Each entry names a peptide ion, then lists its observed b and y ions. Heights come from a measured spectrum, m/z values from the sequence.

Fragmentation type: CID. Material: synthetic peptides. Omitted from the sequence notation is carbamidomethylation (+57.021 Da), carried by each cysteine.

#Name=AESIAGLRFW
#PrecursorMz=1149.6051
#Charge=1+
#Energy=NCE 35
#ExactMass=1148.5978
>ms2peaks
352.166 1 (y2)
401.203 1 (b4)
472.240 1 (b5)
508.267 2 (y3)
529.262 1 (b6)
621.351 2 (y4)
642.346 3 (b7)
678.372 4 (y5)
749.409 5 (y6)
798.447 29 (b8)
862.493 5 (y7)
945.515 13 (b9)
949.525 100 (y8)
1078.568 1 (y9)
END

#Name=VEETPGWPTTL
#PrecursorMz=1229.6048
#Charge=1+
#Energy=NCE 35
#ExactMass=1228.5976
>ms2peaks
358.161 1 (b3)
431.250 12 (y4)
459.209 1 (b4)
556.261 1 (b5)
613.283 1 (b6)
617.329 5 (y5)
674.351 1 (y6)
771.404 100 (y7)
799.362 76 (b7)
872.451 13 (y8)
896.415 2 (b8)
997.463 5 (b9)
1001.494 4 (y9)
1098.510 17 (b10)
1130.536 1 (y10)
END

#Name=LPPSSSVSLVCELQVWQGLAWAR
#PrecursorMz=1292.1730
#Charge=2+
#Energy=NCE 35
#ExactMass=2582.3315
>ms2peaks
432.235 9 (y3)
482.261 7 (b5)
503.272 11 (y4)
616.357 5 (y5)
664.367 4 (y11^2)
668.361 8 (b7)
673.378 30 (y6)
755.393 12 (b8)
801.437 23 (y7)
858.438 6 (y14^2)
868.477 24 (b9)
958.496 4 (y16^2)
967.546 27 (b10)
987.516 90 (y8)
1051.546 9 (y18^2)
1086.584 53 (y9)
1127.577 22 (b11)
1138.578 7 (y20^2)
1187.105 29 (y21^2)
1214.643 31 (y10)
1235.631 100 (y22^2)
1256.619 19 (b12)
1327.727 17 (y11)
1369.703 17 (b13)
1456.770 38 (y12)
1497.762 18 (b14)
1596.830 33 (b15)
1616.800 76 (y13)
1715.869 34 (y14)
1782.909 13 (b16)
1828.953 10 (y15)
1910.968 8 (b17)
1915.985 29 (y16)
1967.990 7 (b18)
END

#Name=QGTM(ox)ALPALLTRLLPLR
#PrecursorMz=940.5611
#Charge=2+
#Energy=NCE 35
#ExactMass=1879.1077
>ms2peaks
287.135 3 (b3)
288.203 3 (y2)
385.256 32 (y3)
434.170 3 (b4)
491.332 2 (y8^2)
498.340 17 (y4)
505.208 7 (b5)
547.874 5 (y9^2)
583.393 9 (y10^2)
611.424 22 (y5)
618.292 6 (b6)
631.919 29 (y11^2)
635.353 7 (b12^2)
688.461 22 (y12^2)
715.344 8 (b7)
748.437 22 (b14^2)
767.525 13 (y6)
786.381 16 (b8)
796.963 48 (b15^2)
797.497 27 (y14^2)
848.021 40 (y15^2)
853.505 31 (b16^2)
868.573 28 (y7)
876.532 100 (y16^2)
981.657 11 (y8)
1012.550 9 (b10)
1094.741 33 (y9)
1113.597 10 (b11)
1165.778 7 (y10)
1262.831 33 (y11)
1269.698 11 (b12)
1375.915 3 (y12)
1382.782 12 (b13)
1446.952 9 (y13)
1495.866 31 (b14)
1592.919 6 (b15)
1593.987 2 (y14)
1695.035 1 (y15)
1706.003 27 (b16)
1752.056 7 (y16)
END

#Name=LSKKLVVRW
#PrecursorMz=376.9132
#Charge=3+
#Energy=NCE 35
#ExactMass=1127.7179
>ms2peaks
165.113 1 (b3^2)
181.103 1 (y2^2)
201.123 3 (b2)
205.097 1 (y1)
229.160 1 (b4^2)
230.637 1 (y3^2)
280.171 3 (y4^2)
285.702 5 (b5^2)
329.218 2 (b3)
335.237 7 (b6^2)
336.713 3 (y5^2)
361.198 6 (y2)
384.771 1 (b7^2)
400.761 7 (y6^2)
457.313 8 (b4)
460.267 31 (y3)
462.821 5 (b8^2)
464.808 27 (y7^2)
508.324 100 (y8^2)
559.335 13 (y4)
570.397 2 (b5)
669.466 1 (b6)
672.419 7 (y5)
768.534 1 (b7)
800.514 5 (y6)
END

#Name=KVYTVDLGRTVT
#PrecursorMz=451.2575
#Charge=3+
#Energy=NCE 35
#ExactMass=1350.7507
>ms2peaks
196.121 1 (b3^2)
219.134 1 (y2)
228.171 1 (b2)
238.645 1 (y4^2)
246.644 1 (b4^2)
267.156 1 (y5^2)
296.179 1 (b5^2)
320.182 1 (y3)
323.698 9 (y6^2)
353.692 3 (b6^2)
381.211 12 (y7^2)
391.234 3 (b3)
410.234 14 (b7^2)
430.745 1 (y8^2)
438.745 1 (b8^2)
476.283 2 (y4)
481.269 1 (y9^2)
492.282 2 (b4)
516.795 1 (b9^2)
533.304 22 (y5)
567.319 2 (b10^2)
591.350 8 (b5)
612.335 1 (y11^2)
616.854 100 (b11^2)
646.388 3 (y6)
706.377 13 (b6)
761.415 3 (y7)
819.461 1 (b7)
860.484 1 (y8)
961.531 1 (y9)
1124.595 1 (y10)
1223.663 1 (y11)
END

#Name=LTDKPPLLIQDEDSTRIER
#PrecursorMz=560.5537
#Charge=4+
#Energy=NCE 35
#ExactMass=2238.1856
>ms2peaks
175.119 10 (y1)
209.126 1 (y3^2)
215.139 13 (b2)
225.470 3 (y5^3)
254.480 3 (y6^3)
278.160 3 (b5^2)
287.177 1 (y4^2)
292.823 3 (y7^3)
304.162 3 (y2)
326.687 11 (b6^2)
330.166 6 (b3)
335.837 3 (y8^3)
374.179 10 (y9^3)
381.217 30 (y6^2)
383.229 17 (b7^2)
416.865 26 (y10^3)
417.246 26 (y3)
438.730 19 (y7^2)
439.771 34 (b8^2)
454.560 66 (y11^3)
458.261 8 (b4)
492.255 23 (y12^3)
496.313 45 (b9^2)
503.252 46 (y8^2)
555.314 1 (b5)
573.347 2 (y4)
608.323 5 (b16^3)
624.794 90 (y10^2)
637.350 9 (y16^3)
646.018 11 (b17^3)
652.366 15 (b6)
674.394 6 (y5)
675.692 100 (y17^3)
681.336 82 (y11^2)
682.377 20 (b12^2)
737.878 22 (y12^2)
739.891 7 (b13^2)
761.426 7 (y6)
765.451 20 (b7)
783.406 8 (b14^2)
794.420 3 (y13^2)
876.453 4 (y7)
878.535 55 (b8)
891.473 8 (y15^2)
955.521 2 (y16^2)
991.619 8 (b9)
1005.496 1 (y8)
1063.558 1 (y18^2)
1120.523 1 (y9)
END

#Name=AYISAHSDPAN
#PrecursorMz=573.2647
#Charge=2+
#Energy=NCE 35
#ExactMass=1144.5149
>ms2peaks
204.098 2 (y2)
235.108 20 (b2)
301.151 40 (y3)
322.164 1 (b6^2)
348.192 12 (b3)
356.156 1 (y7^2)
416.178 3 (y4)
423.193 1 (b8^2)
435.224 5 (b4)
456.215 25 (y9^2)
471.719 6 (b9^2)
503.210 3 (y5)
506.261 3 (b5)
507.238 40 (b10^2)
537.746 3 (y10^2)
640.269 5 (y6)
643.320 5 (b6)
711.306 8 (y7)
730.352 3 (b7)
798.338 42 (y8)
845.379 90 (b8)
911.422 28 (y9)
942.432 6 (b9)
1013.469 100 (b10)
1074.485 1 (y10)
END

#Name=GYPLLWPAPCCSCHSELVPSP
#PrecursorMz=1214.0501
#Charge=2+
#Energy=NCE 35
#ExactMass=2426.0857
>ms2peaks
399.224 2 (y4)
431.229 2 (b4)
512.308 1 (y5)
544.313 7 (b5)
641.350 1 (y6)
716.786 1 (y12^2)
728.383 1 (y7)
730.392 28 (b6)
765.313 1 (y13^2)
800.831 1 (y14^2)
827.445 3 (b7)
865.441 1 (y8)
898.482 12 (b8)
942.397 11 (y16^2)
995.535 1 (b9)
998.939 3 (y17^2)
1014.942 10 (b17^2)
1025.472 1 (y9)
1064.476 100 (b18^2)
1104.008 22 (y19^2)
1113.002 2 (b19^2)
1156.518 36 (b20^2)
1272.535 1 (y11)
1315.596 1 (b11)
1402.628 1 (b12)
1432.565 1 (y12)
1529.618 17 (y13)
1562.659 1 (b13)
1600.655 4 (y14)
1697.708 68 (y15)
1699.718 3 (b14)
1786.750 1 (b15)
1883.787 14 (y16)
1915.792 1 (b16)
1996.871 1 (y17)
END

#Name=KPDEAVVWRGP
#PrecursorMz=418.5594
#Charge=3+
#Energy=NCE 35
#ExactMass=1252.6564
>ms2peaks
165.100 1 (y3^2)
171.095 2 (b3^2)
173.092 6 (y2)
226.155 2 (b2)
258.140 19 (y4^2)
271.134 3 (b5^2)
307.674 100 (y5^2)
320.669 22 (b6^2)
329.193 12 (y3)
341.182 4 (b3)
357.208 9 (y6^2)
370.203 40 (b7^2)
392.727 5 (y7^2)
457.248 1 (y8^2)
463.243 11 (b8^2)
470.225 3 (b4)
514.762 3 (y9^2)
515.273 95 (y4)
541.262 46 (b5)
541.293 46 (b9^2)
563.288 5 (y10^2)
569.804 14 (b10^2)
614.341 39 (y5)
640.330 75 (b6)
713.409 1 (y6)
739.398 9 (b7)
784.446 1 (y7)
913.489 1 (y8)
925.478 1 (b8)
END

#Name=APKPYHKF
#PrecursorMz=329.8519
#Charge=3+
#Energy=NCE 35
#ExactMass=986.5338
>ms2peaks
149.100 1 (b3^2)
166.086 2 (y1)
169.097 3 (b2)
197.626 1 (b4^2)
216.124 2 (y3^2)
279.158 1 (b5^2)
294.181 3 (y2)
297.192 1 (b3)
346.182 2 (y5^2)
347.687 2 (b6^2)
394.245 1 (b4)
410.229 23 (y6^2)
411.735 8 (b7^2)
431.240 4 (y3)
458.756 100 (y7^2)
557.308 1 (b5)
594.303 1 (y4)
691.356 6 (y5)
694.367 1 (b6)
819.451 1 (y6)
END

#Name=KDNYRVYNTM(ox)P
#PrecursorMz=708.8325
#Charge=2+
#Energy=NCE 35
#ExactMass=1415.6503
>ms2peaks
244.129 4 (b2)
263.106 2 (y2)
339.172 1 (b5^2)
358.172 1 (b3)
364.154 3 (y3)
448.718 1 (y7^2)
470.238 3 (b7^2)
478.197 5 (y4)
521.235 3 (b4)
527.259 3 (b8^2)
530.250 1 (y8^2)
577.783 8 (b9^2)
587.271 3 (y9^2)
641.260 3 (y5)
644.785 18 (y10^2)
651.301 100 (b10^2)
677.337 51 (b5)
740.328 1 (y6)
776.405 6 (b6)
896.429 2 (y7)
939.468 13 (b7)
1053.511 6 (b8)
1059.493 8 (y8)
1154.559 5 (b9)
1173.536 8 (y9)
1288.563 8 (y10)
1301.594 2 (b10)
END

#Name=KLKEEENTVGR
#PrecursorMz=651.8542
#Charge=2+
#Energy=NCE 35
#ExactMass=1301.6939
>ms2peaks
232.140 6 (y2)
242.186 11 (b2)
331.209 5 (y3)
370.281 12 (b3)
432.257 9 (y4)
436.230 1 (b7^2)
467.217 1 (y8^2)
486.753 1 (b8^2)
499.324 3 (b4)
531.265 100 (y9^2)
536.288 2 (b9^2)
546.299 25 (y5)
587.807 67 (y10^2)
628.366 8 (b5)
675.342 23 (y6)
757.409 10 (b6)
804.385 51 (y7)
871.452 3 (b7)
933.427 81 (y8)
972.500 3 (b8)
1061.522 36 (y9)
1071.568 6 (b9)
1128.589 3 (b10)
1174.606 15 (y10)
END

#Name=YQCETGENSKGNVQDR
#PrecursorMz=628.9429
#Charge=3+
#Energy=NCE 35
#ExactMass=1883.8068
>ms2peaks
175.119 1 (y1)
209.606 1 (y3^2)
259.140 1 (y4^2)
290.146 5 (y2)
292.129 100 (b2)
316.162 1 (y5^2)
408.720 5 (y7^2)
418.204 10 (y3)
452.160 34 (b3)
452.236 34 (y8^2)
509.257 17 (y9^2)
517.273 6 (y4)
573.779 8 (y10^2)
581.202 15 (b4)
599.246 3 (b10^2)
602.289 49 (y11^2)
631.316 1 (y5)
652.813 64 (y12^2)
682.250 7 (b5)
684.778 2 (b12^2)
688.337 36 (y6)
717.334 76 (y13^2)
739.272 2 (b6)
816.432 4 (y7)
855.855 12 (b15^2)
861.379 23 (y15^2)
868.314 4 (b7)
903.464 3 (y8)
982.357 2 (b8)
1017.507 4 (y9)
1069.389 2 (b9)
1146.550 1 (y10)
1197.484 1 (b10)
1203.571 1 (y11)
1254.505 1 (b11)
1304.619 1 (y12)
1368.548 1 (b12)
1467.617 1 (b13)
END